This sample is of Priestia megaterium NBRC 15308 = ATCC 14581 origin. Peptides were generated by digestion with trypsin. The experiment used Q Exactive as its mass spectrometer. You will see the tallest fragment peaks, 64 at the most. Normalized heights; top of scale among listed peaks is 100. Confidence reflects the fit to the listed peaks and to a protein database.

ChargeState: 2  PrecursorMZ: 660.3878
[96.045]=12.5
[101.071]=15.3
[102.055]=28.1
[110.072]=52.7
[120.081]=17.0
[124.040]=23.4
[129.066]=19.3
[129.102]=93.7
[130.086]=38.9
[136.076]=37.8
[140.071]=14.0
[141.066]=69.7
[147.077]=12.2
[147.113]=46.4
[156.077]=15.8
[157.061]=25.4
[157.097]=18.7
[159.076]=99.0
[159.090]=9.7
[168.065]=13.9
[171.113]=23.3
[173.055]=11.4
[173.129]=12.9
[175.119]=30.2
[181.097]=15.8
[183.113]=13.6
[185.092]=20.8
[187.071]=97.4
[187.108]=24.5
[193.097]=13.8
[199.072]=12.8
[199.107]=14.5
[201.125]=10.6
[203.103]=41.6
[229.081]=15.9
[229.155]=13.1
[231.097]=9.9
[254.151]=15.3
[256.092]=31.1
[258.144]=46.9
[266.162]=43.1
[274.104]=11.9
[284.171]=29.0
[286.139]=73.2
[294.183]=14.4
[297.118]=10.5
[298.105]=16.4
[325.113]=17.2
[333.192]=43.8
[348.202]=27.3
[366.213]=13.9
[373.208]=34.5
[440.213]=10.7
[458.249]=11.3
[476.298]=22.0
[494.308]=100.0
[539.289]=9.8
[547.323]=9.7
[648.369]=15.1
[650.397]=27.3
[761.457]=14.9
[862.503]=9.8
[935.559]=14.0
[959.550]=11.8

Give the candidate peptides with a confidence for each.
- DGIVTAIGVPLHK: 0.99

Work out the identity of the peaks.
110.07 -> immonium H | 129.10 -> y1-H2O | 130.09 -> y1-NH3 | 147.11 -> y1 | 173.06 -> b2 | 254.15 -> int GVP | 258.14 -> a3 | 266.16 -> y2-H2O | 284.17 -> y2 | 286.14 -> b3 | 348.20 -> int PLH | 476.30 -> y4-H2O | 494.31 -> y4 | 650.40 -> y6 | 935.56 -> y9

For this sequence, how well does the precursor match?
The error is +0.1 ppm relative to the theoretical m/z of 660.3877.